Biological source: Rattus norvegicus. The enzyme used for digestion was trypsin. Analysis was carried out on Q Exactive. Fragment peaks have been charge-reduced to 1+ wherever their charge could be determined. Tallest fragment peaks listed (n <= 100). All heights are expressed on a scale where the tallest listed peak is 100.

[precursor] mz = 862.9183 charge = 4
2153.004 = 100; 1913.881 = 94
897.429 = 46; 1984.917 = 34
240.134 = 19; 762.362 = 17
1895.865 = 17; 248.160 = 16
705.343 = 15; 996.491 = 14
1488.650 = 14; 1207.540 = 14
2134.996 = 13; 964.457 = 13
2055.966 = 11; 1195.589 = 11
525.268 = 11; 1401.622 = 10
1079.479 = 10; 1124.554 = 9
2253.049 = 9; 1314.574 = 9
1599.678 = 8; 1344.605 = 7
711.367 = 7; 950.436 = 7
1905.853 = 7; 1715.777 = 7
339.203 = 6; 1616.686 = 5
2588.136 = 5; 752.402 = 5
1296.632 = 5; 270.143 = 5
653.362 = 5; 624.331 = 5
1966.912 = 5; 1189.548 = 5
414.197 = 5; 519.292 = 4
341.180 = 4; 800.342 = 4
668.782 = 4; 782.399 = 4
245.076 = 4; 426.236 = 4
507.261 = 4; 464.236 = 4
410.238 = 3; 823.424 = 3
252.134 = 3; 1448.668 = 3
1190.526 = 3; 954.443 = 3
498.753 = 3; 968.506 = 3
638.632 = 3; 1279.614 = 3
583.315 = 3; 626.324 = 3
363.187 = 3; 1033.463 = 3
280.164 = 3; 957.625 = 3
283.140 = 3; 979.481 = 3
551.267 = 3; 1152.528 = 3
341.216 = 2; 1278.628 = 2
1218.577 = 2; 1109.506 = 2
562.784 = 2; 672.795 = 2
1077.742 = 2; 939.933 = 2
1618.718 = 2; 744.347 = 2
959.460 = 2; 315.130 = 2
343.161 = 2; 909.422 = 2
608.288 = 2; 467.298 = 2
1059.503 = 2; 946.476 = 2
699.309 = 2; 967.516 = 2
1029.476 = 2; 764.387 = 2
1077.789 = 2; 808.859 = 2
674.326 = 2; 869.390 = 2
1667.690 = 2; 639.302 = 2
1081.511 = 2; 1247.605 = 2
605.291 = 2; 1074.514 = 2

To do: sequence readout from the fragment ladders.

The uncharged mass of the precursor at m/z 862.9183 (4+) is 3447.644 Da.

y ladder, starting at 19.018 for water plus a proton, read from the C-terminus:
y2 248.160: +229.142 = a gap, perhaps K + T
y3 363.187: +115.027 = D
y4 464.236: +101.049 = T
y5 551.267: +87.031 = S
y6 608.288: +57.021 = G
y7 705.343: +97.055 = P
y8 762.362: +57.019 = G
y10 964.457: +202.095 = a gap, perhaps A + M, or T + T
y11 1079.479: +115.022 = D
y12 1207.540: +128.061 = Q
y13 1344.605: +137.065 = H
y14 1401.622: +57.017 = G
y15 1488.650: +87.028 = S
y17 1715.777: +227.127 = a gap, perhaps A + R, or L/I + N, or Q + V
y19 1913.881: +198.104 = a gap, perhaps P + T
y20 1984.917: +71.036 = A
y21 2055.966: +71.049 = A
y22 2153.004: +97.038 = P
Gap from the last y ion to MH+: 1295.65 = an unresolved gap

b ions read from the N-terminal end; the starting point is a proton (1.007):
b2 245.076: +244.069 = a gap, perhaps D + E, or M(+15.99) + P
b(n) 711.367: +466.291 = an unresolved gap
b(n) 782.399: +71.032 = A
b(n) 897.429: +115.030 = D
b(n) 996.491: +99.062 = V
b(n) 1124.554: +128.063 = Q
b(n) 1195.589: +71.035 = A
b(n) 1296.632: +101.043 = T

Partial sequence: <244.069><466.291>ADVQATPAA<198.104><227.127>SGHQD<202.095>GPGSTD<229.142>.

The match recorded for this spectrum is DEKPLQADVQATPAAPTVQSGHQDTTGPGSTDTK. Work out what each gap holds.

Gap 244.069 -> DE (244.070)
Gap 466.291 -> KPLQ (466.290)
Gap 198.104 -> PT (198.100)
Gap 227.127 -> VQ (227.127)
Gap 202.095 -> TT (202.095)
Gap 229.142 -> TK (229.143)
Peptide mass: 3447.639 Da (calculated).

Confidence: near certain
Fragment ions: 2153.004 is y22+; 1913.881 is y19+; 897.429 is b8+; 1984.917 is y20+; 240.134 is int. PAA; 762.362 is y8+; 1895.865 is y19-H2O+; 248.160 is y2+; 705.343 is y7+; 996.491 is b9+; 1488.650 is y15+; 1207.540 is y12+; 2134.996 is y22-H2O+; 964.457 is y10+; 2055.966 is y21+; 1195.589 is b11+; 525.268 is int. PLQAD; 1401.622 is y14+; 1079.479 is y11+; 1124.554 is b10+; 1599.678 is y16-NH3+; 1344.605 is y13+; 711.367 is b6+; 1715.777 is y17+; 339.203 is int. PLQ; 1296.632 is b12+; 270.143 is int. ATP; 624.331 is int. PLQADV; 1966.912 is y20-H2O+; 414.197 is int. QADV; 341.180 is int. ATPA; 800.342 is y16-NH3++; 782.399 is b7+; 245.076 is b2+; 426.236 is int. PTVQ; 464.236 is y4+; 410.238 is int. PLQA; 252.134 is int. ATP-H2O; 1190.526 is y12-NH3+; 498.753 is b9++; 968.506 is a9+; 638.632 is y19+++; 1279.614 is b12-NH3+; 363.187 is y3+; 979.481 is b9-NH3+; 551.267 is y5+; 1278.628 is b12-H2O+; 1218.577 is y25-NH3++; 562.784 is b10++; 744.347 is y8-H2O+; 315.130 is int. QAD; 343.161 is int. DVQ; 608.288 is y6+; 467.298 is int. KPLQ; 764.387 is b7-H2O+; 808.859 is y16++